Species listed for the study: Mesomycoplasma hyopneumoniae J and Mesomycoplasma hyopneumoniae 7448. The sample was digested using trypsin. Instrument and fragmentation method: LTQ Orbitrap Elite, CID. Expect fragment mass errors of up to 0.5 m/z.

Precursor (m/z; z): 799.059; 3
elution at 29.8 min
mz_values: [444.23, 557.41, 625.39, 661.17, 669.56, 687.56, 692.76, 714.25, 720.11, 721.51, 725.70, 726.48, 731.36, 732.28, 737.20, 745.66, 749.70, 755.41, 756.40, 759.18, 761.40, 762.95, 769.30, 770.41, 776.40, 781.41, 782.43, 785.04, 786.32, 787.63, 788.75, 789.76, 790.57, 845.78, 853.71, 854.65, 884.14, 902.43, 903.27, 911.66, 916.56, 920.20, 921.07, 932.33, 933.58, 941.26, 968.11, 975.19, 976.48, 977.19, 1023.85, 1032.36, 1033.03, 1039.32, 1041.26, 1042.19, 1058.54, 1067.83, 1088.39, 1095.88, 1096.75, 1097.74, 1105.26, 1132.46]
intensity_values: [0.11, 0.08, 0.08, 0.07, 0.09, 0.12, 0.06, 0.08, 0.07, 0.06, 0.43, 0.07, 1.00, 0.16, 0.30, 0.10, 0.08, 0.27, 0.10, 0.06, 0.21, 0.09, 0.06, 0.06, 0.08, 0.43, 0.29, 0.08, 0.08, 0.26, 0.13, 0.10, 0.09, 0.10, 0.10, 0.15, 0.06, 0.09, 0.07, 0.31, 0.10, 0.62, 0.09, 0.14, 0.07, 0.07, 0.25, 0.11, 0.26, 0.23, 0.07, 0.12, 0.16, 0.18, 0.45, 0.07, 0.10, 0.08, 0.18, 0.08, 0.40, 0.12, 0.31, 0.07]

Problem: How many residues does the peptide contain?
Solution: Peptide length = 20 residues.

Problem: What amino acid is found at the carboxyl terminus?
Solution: That is asparagine (N).

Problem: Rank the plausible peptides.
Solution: SVQEIMEKLQNYKNENKGEN
Confidence: 99%

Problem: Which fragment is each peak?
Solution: y8 (932.33), y11^2 (669.56), y12^2 (725.70), y14^2 (854.65), y15^2 (920.20), y16^2 (976.48), y17^2 (1041.26), y18^2 (1105.26), y18^3 (737.20), b4 (444.23), b5 (557.41), b9 (1058.54), b14^2 (853.71), b16^2 (975.19), b17^2 (1039.32), b18^2 (1067.83), y7-18 (786.32), b13-18^2 (787.63)

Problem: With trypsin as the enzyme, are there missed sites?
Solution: 3 left uncut: after K8, K13 and K17.

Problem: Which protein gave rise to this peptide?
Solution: DNA-directed RNA polymerase subunit alpha (rpoA, Q4AAG6, Mesomycoplasma hyopneumoniae), residues 313 to 332.

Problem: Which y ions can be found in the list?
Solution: y8, y11, y12, y14, y15, y16, y17 and y18.

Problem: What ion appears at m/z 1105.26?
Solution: m/z: 1105.26 | Ion: y18^2 | Description: the last 18 residues (QEIMEKLQNYKNENKGEN), charge 2+